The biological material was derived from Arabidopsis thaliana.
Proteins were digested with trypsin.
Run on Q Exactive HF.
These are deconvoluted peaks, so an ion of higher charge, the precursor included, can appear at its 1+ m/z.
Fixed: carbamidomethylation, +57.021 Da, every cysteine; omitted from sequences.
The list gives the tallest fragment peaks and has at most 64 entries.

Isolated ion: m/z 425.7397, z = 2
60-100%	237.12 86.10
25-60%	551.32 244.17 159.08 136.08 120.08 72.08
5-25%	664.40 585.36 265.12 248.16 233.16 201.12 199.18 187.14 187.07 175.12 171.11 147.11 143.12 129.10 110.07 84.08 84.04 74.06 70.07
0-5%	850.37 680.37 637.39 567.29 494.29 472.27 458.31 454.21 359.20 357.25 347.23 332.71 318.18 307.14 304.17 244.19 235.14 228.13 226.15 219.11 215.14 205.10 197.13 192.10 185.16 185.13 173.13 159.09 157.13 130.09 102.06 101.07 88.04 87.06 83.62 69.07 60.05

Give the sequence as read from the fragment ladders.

Precursor: m/z 425.7397; charge: 2+; neutral mass: 849.465 Da.

Reading from the C-terminal end, the y series starts at water plus a proton (19.018):
y1 147.11: +128.09 = K
y2 248.16: +101.05 = T
y3 347.23: +99.07 = V
y4 494.29: +147.06 = F
y5 551.32: +57.03 = G
y6 664.40: +113.08 = L/I
End of the y ladder to MH+: 186.07 = a gap (could be W, or A + D, or E + G, in either order)

These steps get as far as [186.07]LGFVTK, leaving the gaps open. Read L as L or I.

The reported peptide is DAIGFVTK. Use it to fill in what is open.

Gap 186.07 -> DA (186.064)
Calculated mass 849.460 Da; observed 849.465 Da.

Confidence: 99%
Assigned peaks:
immonium V	72.08
immonium T	74.06
immonium K-NH3	84.08
immonium L/I	86.10
a(1)	88.04
immonium F	120.08
y(1)-H2O	129.10
y(1)-NH3	130.09
internal IG-CO	143.12
y(1)	147.11
internal AI-CO	157.13
a(2)	159.08
internal IG	171.11
internal VT-CO	173.13
internal AI	185.13
b(2)	187.07
internal VT	201.12
internal GF	205.10
y(2)	248.16
internal GFV	304.17
internal IGF	318.18
y(6) 2+	332.71
y(3)	347.23
y(4)	494.29
y(5)	551.32
y(6)	664.40